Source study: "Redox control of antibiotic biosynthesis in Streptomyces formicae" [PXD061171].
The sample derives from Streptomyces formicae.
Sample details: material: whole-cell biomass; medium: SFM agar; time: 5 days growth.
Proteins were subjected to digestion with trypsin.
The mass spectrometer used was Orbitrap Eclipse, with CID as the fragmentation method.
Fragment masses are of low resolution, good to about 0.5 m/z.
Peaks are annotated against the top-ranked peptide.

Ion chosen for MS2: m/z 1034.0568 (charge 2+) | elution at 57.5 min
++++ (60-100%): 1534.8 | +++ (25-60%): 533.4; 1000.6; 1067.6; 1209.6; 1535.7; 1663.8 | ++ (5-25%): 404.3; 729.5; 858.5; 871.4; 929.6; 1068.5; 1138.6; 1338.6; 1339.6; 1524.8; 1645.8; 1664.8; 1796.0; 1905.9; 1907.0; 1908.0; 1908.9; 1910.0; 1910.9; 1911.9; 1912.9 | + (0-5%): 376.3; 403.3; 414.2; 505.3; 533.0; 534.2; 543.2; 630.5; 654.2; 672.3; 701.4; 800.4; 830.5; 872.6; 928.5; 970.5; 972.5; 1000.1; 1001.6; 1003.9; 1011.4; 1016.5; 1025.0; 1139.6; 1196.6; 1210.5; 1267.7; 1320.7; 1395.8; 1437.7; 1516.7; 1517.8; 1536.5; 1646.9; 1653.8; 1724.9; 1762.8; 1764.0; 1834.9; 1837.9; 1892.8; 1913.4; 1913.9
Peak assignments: y4 (414.2), y5 +E (543.2), y6 +E (672.3), y7 +Q (800.4), y8 +A (871.4), y10 +PV (1067.6), y11 +A (1138.6), y12 +A (1209.6), y13 +E (1338.6), y14 +V (1437.7), y15 +P (1534.8), y16 +E (1663.8), b1 +[TMTpro]-V (404.3), b2 +E (533.4), b3 +P (630.5), b4 +V (729.5), b5 +E (858.5), b6 +A (929.6), b7 +A (1000.6), b9 +PV (1196.6), b10 +A (1267.7), b11 +Q (1395.8), b12 +E (1524.8), b13 +E (1653.8), b14 +A (1724.9), b15 +A (1796.0), y13-H2O (1320.7), y16-H2O (1645.8), a1 (376.3), a2 (505.3), a4 (701.4), b2 iso1 (534.2), y8 iso1 (872.6), b7 iso1 (1001.6), y10 iso1 (1068.5), y11 iso1 (1139.6), y12 iso1 (1210.5), y13 iso1 (1339.6), y15 iso1 (1535.7), y16 iso1 (1664.8)
Proposed sequence: [TMTpro]-VEPVEAAPVAQEEAAPR
Match confidence: 0.99
Lower-ranked matches: n/a
Modifications: a TMTpro tag on the N-terminus
Chemical formula: C84[13C]7H148N22[15N]2O30
Precursor mass error: +1.1 ppm
Stretches of unproven order: P8-V9, P16-R17